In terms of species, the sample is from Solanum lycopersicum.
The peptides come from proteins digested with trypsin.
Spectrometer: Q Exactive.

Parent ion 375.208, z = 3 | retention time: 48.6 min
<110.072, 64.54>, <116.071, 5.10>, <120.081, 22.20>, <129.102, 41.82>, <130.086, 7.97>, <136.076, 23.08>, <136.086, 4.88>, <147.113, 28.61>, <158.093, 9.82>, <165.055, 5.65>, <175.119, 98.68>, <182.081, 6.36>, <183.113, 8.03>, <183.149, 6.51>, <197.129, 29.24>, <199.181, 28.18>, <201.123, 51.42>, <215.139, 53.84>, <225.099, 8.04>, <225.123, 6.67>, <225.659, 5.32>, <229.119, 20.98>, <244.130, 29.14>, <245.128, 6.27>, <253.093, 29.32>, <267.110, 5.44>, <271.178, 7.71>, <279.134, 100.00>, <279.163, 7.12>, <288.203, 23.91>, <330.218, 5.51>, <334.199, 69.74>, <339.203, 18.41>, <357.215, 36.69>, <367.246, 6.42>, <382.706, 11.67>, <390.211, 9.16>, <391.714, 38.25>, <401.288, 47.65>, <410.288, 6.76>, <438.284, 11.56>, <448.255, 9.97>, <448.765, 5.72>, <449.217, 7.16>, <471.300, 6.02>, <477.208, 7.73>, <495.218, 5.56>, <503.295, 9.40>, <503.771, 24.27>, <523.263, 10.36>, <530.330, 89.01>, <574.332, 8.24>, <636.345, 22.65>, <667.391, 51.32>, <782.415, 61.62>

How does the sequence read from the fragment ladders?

For the precursor at m/z 375.208 in charge state 3+, the neutral mass is 1122.602 Da.

y ladder from the C-terminus, baseline water + proton = 19.018:
y1 175.119: +156.101 = R
y2 288.203: +113.084 = L/I
y3 401.288: +113.085 = L/I
y4 530.330: +129.042 = E
y5 667.391: +137.061 = H
y6 782.415: +115.024 = D
From: last y ion; to: whole peptide (MH+); difference: 341.19 = unidentified residues

Putting the steps together: [gap 341.19]DHELLR. This is not a full sequence. Leu and Ile weigh the same, so both are written L.

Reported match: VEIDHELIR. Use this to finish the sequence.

341.19: VEI, 341.195 by calculation
The whole peptide comes to 1122.603 Da, against 1122.602 measured.

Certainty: near certain
Labelled peaks:
  110.07 H immonium
  158.09 y1-NH3
  175.12 y1
  201.12 a2
  225.10 int DH-CO
  229.12 b2
  253.09 int DH
  267.11 int HE
  271.18 y2-NH3
  288.20 y2
  334.20 y5²⁺
  382.71 y6-H2O²⁺
  391.71 y6²⁺
  401.29 y3
  448.26 y7²⁺
  495.22 int EIDH
  503.77 y8-H2O²⁺
  530.33 y4
  667.39 y5
  782.42 y6